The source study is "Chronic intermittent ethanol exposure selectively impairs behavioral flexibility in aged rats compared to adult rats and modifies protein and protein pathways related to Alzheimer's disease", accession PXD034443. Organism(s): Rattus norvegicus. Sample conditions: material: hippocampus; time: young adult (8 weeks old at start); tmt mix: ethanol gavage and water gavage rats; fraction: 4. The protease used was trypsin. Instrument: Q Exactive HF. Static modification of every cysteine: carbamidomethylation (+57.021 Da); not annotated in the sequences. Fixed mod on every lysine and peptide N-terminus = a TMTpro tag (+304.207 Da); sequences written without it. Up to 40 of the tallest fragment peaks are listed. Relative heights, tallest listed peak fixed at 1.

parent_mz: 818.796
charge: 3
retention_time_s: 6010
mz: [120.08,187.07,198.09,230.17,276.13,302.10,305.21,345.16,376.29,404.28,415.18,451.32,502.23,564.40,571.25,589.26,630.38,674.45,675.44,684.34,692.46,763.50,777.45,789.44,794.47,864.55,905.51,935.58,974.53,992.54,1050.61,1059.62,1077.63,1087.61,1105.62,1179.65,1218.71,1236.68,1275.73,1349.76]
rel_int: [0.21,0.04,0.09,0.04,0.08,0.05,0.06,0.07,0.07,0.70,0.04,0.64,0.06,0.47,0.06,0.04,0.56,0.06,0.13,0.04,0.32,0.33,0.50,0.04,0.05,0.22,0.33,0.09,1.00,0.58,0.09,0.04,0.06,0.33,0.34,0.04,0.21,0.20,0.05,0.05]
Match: VPEFQSLIGEDATAQLK - 0.99
Mods: only the fixed ones; Chemical formula: C98[13C]14H182N22[15N]4O34; Calculated monoisotopic mass: 2453.3663 Da; Bonds covered: 15 of 16; Protein's organism: Rattus norvegicus; Residues whose order the peaks leave open: P2-E3
Ions assigned:
  120.08 immonium F
  187.07 internal GE
  276.13 internal FQ
  302.10 internal GED
  305.21 intact tag
  376.29 a1
  404.28 b1
  415.18 internal IGED
  451.32 y1
  502.23 internal PEFQ
  564.40 y2
  589.26 internal PEFQS
  630.38 b3
  674.45 y3-H2O
  675.44 y3-NH3
  692.46 y3
  763.50 y4
  777.45 b4
  864.55 y5
  905.51 b5
  935.58 y6
  974.53 b6-H2O
  992.54 b6
  1050.61 y7
  1077.63 a7
  1087.61 b7-H2O
  1105.62 b7
  1179.65 y8
  1218.71 b8
  1236.68 y9
  1275.73 b9
  1349.76 y10